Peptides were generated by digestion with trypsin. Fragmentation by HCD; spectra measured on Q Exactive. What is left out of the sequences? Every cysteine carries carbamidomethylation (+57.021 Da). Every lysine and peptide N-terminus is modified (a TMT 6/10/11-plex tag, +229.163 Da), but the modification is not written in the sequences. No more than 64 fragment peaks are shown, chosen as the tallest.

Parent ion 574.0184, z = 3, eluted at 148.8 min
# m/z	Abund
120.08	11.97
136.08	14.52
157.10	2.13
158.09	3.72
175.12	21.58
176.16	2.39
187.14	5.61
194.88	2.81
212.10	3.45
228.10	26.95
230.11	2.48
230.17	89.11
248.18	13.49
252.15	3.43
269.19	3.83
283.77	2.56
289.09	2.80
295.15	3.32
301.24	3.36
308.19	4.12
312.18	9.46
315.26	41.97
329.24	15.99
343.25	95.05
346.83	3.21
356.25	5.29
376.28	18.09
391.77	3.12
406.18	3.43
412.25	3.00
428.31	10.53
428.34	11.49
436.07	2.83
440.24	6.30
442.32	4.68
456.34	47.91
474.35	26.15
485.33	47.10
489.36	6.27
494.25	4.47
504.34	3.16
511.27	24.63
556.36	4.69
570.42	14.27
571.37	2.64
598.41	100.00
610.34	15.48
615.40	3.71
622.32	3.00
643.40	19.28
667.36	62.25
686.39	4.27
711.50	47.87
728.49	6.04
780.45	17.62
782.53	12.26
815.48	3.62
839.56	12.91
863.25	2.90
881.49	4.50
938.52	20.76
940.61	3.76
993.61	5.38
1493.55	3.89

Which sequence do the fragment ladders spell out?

Precursor m/z 574.0184, charge 3+, neutral mass 1719.033 Da.

y series, read from the C-terminus, starting from water plus a proton (19.018):
y1 175.12: +156.10 = R
y2 312.18: +137.06 = H
y3 440.24: +128.06 = Q
y4 511.27: +71.03 = A
y5 610.34: +99.07 = V
y6 667.36: +57.02 = G
y7 780.45: +113.09 = L/I
y8 881.49: +101.04 = T
y9 938.52: +57.03 = G
Gap from the last y ion to MH+: 781.52 = an unassigned stretch

Stepping through the b ions from the N-terminus, beginning from a proton (1.007):
b1 329.24: +328.23 = V with the terminal +229.16
b2 428.31: +99.07 = V
b3 485.33: +57.02 = G
b4 598.41: +113.08 = L/I
b5 711.50: +113.09 = L/I
b6 782.53: +71.03 = A
b7 839.56: +57.03 = G
b8 940.61: +101.05 = T

matched_peptide = VVGLLAGTLGVAQHR; calculated_mass = 1719.036 Da. The mass differences alone cannot distinguish L from I.

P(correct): 99%
Ion assignments:
y1 175.12
y2 312.18
y3 440.24
y4 511.27
y5 610.34
y6 667.36
y7 780.45
y8 881.49
y9 938.52
b1 329.24
b2 428.31
b3 485.33
b4 598.41
b5 711.50
b6 782.53
b7 839.56
b8 940.61
y1-NH3 158.09
y2-NH3 295.15
y4-NH3 494.25
a1 301.24
a4 570.42
internal VG 157.10
internal AGT-H2O 212.10
internal AGT 230.11
tag ion 230.17